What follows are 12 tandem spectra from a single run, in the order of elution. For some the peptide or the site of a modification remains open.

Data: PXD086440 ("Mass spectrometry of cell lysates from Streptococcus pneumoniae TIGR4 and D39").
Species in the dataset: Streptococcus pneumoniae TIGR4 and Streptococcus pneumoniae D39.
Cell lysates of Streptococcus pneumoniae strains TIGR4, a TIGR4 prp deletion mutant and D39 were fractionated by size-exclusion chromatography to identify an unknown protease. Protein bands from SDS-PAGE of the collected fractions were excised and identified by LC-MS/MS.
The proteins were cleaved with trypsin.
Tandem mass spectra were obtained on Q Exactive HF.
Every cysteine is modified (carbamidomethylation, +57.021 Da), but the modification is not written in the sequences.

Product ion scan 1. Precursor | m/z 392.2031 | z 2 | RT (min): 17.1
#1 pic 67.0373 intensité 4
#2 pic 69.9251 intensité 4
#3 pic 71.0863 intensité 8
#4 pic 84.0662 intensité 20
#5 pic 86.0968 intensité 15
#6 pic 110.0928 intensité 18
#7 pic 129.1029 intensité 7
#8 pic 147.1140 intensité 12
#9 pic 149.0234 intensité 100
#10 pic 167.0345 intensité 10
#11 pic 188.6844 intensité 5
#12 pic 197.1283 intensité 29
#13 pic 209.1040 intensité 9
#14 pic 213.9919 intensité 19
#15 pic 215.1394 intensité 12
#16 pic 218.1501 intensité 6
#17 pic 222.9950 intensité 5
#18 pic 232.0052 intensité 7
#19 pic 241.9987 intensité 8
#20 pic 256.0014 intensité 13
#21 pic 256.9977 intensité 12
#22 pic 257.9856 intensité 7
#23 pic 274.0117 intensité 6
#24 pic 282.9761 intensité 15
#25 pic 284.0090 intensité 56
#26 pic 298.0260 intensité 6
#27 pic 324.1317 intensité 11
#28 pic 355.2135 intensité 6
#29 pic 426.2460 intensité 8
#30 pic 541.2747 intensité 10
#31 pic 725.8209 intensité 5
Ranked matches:
* ELDAHAK	0.95
Annotated peaks: 86.0968 is imm L/I, 129.1029 is y(1)-H2O, 147.1140 is y(1), 215.1394 is a(2), 218.1501 is y(2), 355.2135 is y(3), 426.2460 is y(4), 541.2747 is y(5)

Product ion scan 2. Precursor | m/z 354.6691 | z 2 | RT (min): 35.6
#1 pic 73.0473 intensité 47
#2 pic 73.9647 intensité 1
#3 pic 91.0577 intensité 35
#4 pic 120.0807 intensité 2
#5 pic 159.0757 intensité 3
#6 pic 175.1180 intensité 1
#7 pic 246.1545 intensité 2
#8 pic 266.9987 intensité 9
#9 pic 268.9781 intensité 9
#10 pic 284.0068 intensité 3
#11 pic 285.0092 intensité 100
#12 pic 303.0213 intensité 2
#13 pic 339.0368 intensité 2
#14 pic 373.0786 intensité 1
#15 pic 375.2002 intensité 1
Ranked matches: unidentified

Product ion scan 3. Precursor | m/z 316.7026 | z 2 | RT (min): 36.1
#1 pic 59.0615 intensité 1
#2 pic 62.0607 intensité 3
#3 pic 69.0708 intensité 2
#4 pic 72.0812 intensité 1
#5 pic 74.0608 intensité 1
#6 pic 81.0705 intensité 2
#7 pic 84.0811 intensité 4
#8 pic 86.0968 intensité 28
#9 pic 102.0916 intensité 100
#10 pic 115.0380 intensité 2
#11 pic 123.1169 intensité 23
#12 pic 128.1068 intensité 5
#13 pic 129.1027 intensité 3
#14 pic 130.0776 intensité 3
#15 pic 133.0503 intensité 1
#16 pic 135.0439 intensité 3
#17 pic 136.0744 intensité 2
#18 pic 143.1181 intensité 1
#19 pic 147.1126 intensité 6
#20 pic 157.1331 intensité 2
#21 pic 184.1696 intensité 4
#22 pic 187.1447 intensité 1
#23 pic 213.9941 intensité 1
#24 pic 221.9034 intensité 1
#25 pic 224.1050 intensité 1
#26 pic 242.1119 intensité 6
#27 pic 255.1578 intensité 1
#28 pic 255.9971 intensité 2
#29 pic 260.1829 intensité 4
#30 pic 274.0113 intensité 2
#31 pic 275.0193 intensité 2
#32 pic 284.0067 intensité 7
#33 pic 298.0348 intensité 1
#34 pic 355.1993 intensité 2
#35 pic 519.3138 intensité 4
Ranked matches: unidentified

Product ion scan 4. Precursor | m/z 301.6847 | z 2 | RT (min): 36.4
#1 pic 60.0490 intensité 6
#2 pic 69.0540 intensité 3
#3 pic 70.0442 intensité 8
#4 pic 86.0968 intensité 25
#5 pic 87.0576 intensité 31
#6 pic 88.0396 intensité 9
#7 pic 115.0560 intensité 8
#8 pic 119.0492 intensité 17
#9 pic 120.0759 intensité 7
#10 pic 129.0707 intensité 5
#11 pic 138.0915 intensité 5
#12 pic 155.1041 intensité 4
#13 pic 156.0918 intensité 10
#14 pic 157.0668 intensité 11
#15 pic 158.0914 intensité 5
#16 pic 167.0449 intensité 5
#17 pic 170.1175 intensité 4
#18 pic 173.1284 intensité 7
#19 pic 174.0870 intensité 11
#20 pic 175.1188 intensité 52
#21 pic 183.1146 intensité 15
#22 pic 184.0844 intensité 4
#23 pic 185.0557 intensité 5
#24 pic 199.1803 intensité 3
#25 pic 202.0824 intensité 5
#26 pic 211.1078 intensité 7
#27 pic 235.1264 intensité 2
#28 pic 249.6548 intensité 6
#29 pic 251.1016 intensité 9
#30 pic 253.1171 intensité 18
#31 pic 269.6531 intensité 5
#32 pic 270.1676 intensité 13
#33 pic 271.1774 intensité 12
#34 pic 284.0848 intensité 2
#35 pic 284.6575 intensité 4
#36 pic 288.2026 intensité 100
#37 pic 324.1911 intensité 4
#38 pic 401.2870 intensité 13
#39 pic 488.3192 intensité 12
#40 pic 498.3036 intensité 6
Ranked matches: unknown

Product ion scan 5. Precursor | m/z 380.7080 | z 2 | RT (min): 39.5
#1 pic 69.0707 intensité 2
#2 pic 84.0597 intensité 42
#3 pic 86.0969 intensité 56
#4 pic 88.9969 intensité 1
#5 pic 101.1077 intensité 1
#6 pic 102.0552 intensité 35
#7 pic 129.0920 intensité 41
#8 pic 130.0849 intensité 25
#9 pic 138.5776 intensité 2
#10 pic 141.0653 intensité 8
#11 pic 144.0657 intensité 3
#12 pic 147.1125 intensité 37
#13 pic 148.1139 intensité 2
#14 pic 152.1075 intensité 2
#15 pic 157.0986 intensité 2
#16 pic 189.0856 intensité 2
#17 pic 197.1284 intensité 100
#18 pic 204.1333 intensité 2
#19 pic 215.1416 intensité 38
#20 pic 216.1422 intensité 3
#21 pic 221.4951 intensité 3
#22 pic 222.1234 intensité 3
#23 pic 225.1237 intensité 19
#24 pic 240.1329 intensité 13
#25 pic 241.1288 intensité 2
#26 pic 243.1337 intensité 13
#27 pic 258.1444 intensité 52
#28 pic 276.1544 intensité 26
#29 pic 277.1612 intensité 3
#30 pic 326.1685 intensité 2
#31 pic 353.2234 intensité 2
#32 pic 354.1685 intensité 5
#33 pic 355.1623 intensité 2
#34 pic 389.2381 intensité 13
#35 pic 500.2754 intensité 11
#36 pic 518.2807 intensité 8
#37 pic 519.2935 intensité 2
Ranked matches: unassigned

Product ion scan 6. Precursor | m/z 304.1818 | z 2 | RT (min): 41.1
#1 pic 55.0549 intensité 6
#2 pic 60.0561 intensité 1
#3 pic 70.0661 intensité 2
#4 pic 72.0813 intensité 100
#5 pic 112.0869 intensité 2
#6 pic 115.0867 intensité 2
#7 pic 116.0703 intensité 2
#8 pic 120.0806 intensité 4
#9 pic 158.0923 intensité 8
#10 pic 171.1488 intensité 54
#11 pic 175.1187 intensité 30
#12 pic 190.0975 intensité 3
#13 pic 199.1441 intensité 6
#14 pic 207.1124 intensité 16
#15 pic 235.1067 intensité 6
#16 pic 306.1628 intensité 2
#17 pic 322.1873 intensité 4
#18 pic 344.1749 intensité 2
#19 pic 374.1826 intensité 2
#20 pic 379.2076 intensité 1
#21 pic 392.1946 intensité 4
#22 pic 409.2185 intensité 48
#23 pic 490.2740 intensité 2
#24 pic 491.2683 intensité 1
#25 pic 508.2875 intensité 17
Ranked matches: no reliable match

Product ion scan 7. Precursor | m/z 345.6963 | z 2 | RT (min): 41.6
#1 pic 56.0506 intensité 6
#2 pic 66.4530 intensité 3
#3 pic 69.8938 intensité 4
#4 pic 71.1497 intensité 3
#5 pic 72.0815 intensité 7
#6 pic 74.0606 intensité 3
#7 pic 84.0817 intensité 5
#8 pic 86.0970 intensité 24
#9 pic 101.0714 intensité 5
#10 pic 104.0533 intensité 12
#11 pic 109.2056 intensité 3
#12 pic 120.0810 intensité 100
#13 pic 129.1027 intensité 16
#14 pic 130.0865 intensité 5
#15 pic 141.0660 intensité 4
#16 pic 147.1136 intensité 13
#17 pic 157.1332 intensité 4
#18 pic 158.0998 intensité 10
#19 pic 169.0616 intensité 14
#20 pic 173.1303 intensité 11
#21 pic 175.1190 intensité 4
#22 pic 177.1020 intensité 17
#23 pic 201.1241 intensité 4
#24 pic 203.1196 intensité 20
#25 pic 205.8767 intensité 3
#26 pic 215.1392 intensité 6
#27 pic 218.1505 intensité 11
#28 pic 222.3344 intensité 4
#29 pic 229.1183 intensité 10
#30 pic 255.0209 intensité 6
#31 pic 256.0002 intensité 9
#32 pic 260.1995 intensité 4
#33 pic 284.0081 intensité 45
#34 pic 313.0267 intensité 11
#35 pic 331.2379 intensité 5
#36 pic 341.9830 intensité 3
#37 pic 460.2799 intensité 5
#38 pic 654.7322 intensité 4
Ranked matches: not identified

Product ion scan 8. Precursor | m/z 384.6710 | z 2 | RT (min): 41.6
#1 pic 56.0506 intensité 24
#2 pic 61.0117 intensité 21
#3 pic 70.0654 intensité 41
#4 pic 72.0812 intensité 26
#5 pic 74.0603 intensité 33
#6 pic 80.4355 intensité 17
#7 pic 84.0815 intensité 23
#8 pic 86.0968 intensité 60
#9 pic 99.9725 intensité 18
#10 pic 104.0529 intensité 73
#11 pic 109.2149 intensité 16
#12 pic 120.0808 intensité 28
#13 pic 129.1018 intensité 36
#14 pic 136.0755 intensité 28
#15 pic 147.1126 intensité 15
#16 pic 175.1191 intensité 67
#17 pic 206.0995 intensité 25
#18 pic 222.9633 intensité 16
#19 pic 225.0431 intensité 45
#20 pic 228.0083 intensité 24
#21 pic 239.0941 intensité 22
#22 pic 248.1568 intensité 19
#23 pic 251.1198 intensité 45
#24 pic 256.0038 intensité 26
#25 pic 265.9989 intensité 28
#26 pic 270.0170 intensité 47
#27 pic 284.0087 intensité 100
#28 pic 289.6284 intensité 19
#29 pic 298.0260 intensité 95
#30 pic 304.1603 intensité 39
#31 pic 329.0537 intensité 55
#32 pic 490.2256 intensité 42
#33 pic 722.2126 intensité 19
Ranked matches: unknown

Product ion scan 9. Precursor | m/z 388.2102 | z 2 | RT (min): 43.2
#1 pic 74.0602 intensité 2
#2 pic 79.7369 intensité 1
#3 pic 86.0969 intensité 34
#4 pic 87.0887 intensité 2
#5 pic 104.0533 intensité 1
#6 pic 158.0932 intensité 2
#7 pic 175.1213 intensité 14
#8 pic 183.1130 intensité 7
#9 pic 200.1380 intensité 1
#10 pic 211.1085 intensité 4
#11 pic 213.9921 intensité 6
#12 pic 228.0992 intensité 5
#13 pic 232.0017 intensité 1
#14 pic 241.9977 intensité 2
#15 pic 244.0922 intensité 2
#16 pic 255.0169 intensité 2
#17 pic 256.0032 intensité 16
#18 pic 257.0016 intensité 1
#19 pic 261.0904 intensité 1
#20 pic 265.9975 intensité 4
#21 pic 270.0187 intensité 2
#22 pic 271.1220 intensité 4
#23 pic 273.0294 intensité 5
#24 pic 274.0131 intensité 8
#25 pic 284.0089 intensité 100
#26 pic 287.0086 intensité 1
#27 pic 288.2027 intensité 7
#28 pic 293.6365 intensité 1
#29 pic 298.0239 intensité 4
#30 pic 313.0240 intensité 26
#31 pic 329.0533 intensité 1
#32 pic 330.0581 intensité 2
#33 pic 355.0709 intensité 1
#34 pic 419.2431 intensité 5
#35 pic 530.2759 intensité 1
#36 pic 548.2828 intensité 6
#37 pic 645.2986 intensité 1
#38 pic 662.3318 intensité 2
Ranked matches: unassigned

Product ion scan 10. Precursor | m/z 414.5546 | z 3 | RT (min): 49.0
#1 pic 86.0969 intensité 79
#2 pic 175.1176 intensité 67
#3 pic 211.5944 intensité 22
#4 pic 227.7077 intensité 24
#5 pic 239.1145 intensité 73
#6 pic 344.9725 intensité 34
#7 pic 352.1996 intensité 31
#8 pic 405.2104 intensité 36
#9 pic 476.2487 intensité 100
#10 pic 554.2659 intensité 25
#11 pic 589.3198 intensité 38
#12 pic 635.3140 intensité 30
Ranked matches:
* THIDSVIATER	0.99
Annotated peaks: 86.0969 is imm L/I, 175.1176 is y(1), 239.1145 is b(2), 352.1996 is b(3), 405.2104 is y(3), 476.2487 is y(4), 554.2659 is b(5), 635.3140 is b(6)-H2O

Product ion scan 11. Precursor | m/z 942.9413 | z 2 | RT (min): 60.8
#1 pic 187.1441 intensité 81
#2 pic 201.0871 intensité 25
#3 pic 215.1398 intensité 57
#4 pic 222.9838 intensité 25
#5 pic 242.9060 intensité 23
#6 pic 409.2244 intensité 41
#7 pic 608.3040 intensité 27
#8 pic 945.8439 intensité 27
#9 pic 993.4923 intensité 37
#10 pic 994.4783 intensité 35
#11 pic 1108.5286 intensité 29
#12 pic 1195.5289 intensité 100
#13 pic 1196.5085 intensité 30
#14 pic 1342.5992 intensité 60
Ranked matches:
* TLAEQFSDQEQAQSFR	0.45
* TIAEQFSDQEQAQSFR	0.45
Mass alone cannot separate the I and L versions.
Annotated peaks (best match): 187.1441 is a(2), 201.0871 is int(AE), 215.1398 is b(2), 409.2244 is y(3), 608.3040 is y(5), 993.4923 is y(8), 1195.5289 is y(10), 1342.5992 is y(11)

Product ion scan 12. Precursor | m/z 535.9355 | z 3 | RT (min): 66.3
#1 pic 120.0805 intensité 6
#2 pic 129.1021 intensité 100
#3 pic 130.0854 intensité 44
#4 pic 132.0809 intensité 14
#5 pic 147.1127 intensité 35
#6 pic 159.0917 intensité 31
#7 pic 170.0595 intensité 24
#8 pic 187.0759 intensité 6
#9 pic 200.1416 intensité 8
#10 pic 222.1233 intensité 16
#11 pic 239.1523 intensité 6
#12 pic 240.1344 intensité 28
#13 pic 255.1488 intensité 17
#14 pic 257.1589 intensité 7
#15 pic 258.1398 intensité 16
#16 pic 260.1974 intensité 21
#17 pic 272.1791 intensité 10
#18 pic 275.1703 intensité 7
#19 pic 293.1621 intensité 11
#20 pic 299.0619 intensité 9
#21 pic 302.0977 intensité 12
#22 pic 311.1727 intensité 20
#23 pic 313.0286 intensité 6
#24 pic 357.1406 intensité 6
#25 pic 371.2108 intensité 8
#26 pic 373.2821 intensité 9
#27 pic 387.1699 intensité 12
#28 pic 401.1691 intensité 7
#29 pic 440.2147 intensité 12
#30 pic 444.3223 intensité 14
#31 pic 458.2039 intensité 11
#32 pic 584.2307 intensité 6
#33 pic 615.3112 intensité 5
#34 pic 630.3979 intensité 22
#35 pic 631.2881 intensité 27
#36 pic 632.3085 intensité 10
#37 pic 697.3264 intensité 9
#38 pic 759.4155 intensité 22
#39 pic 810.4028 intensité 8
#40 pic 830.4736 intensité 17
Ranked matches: unassigned